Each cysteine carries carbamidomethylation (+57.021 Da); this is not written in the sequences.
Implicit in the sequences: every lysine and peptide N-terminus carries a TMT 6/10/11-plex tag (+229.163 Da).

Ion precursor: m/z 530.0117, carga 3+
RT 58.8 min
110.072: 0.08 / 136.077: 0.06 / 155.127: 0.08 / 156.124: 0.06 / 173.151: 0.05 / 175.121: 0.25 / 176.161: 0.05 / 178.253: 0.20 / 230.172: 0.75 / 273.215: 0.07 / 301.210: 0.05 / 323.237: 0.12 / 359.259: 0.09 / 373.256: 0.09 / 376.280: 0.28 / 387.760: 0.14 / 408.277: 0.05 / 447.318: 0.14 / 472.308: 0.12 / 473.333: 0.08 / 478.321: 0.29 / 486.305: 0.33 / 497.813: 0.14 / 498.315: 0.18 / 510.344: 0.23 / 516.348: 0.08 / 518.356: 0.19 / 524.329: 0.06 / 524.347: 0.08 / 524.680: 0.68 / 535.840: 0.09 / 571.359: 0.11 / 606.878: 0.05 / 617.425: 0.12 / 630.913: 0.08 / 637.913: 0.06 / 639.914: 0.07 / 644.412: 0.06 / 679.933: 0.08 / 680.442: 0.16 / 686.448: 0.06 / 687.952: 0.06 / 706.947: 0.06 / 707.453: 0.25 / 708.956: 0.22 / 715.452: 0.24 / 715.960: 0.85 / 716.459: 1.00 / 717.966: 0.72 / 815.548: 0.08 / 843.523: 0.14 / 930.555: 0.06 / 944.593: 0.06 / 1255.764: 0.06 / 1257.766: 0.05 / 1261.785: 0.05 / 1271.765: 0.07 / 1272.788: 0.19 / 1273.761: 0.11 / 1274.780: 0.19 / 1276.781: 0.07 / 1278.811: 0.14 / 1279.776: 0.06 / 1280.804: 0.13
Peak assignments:
230.172	cleaved tag
273.215	a1
301.210	b1
373.256	b3++
376.280	y1
447.318	y2
486.305	b5++
518.356	y3
535.840	b6++
571.359	b7++
606.878	b8++
617.425	y4
644.412	y8++
843.523	y6
930.555	y7
Assignment: AKSPEVAAK
Reliability: very high, 99%
Modifications: only the fixed ones | Monoisotopic mass: 1586.9964 Da | Precursor error: +10.6 ppm | Share of listed intensity explained: 23% | Protein's organism: Desulfitobacterium hafniense | Order not fixed by the main ion series: P4-E5

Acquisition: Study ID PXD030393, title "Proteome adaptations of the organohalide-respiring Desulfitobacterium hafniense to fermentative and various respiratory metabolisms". Sampled organism(s): Desulfitobacterium hafniense DCB-2. Sample conditions: strain: DCB-2; material: cells; extract: OFF-Gel peptide fraction; fraction: 11. Digest: trypsin. The instrument in this experiment was Orbitrap Fusion Lumos; ions were fragmented by HCD.